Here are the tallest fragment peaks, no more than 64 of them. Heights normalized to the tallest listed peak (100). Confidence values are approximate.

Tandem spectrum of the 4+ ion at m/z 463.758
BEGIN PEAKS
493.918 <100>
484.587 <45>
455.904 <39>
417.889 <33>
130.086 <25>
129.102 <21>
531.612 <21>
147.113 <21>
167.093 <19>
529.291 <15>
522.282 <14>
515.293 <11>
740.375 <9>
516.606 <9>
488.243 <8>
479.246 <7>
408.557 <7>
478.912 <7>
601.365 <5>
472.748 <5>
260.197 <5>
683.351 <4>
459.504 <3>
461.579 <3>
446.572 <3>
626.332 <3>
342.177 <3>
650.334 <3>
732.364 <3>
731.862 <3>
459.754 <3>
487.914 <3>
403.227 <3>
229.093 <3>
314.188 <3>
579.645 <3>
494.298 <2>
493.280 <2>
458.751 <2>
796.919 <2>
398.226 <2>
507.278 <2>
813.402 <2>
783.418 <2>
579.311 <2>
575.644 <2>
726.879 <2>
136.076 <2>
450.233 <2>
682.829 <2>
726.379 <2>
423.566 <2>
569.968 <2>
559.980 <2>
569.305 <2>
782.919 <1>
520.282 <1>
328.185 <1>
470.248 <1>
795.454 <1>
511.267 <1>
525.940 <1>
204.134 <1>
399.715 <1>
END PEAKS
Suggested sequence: VNRRESTTLH(+57.02)NNLLK (0.90)
PTMs: carbamidomethylation on H10; Chemical formula: C77H134N28O25; Intensity explained: 64%; Bond coverage: 8 of 14; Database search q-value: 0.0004; Residues whose order the peaks leave open: V1-E5, S6-T8
Annotated peaks: 493.918 [b12^3]; 455.904 [b11^3]; 417.889 [b10^3]; 130.086 [y1-NH3]; 129.102 [y1-H2O]; 531.612 [b13^3]; 147.113 [y1]; 529.291 [b9^2]; 740.375 [b12^2]; 601.365 [y5]; 472.748 [b8^2]; 260.197 [y2]; 683.351 [b11^2]; 459.504 [prec-NH3^4]; 626.332 [b10^2]; 342.177 [internal NNL]; 732.364 [b12-NH3^2 isotope]; 731.862 [b12-NH3^2]; 459.754 [prec-NH3^4 isotope]; 229.093 [internal NN]; 796.919 [b13^2]; 398.226 [y6^2]; 569.305 [b14^3]; 520.282 [b9-H2O^2]; 328.185 [b5^2]; 795.454 [y6]

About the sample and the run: The peptides come from proteins digested with trypsin. Precursors were fragmented using HCD; instrument: Orbitrap Exploris 480.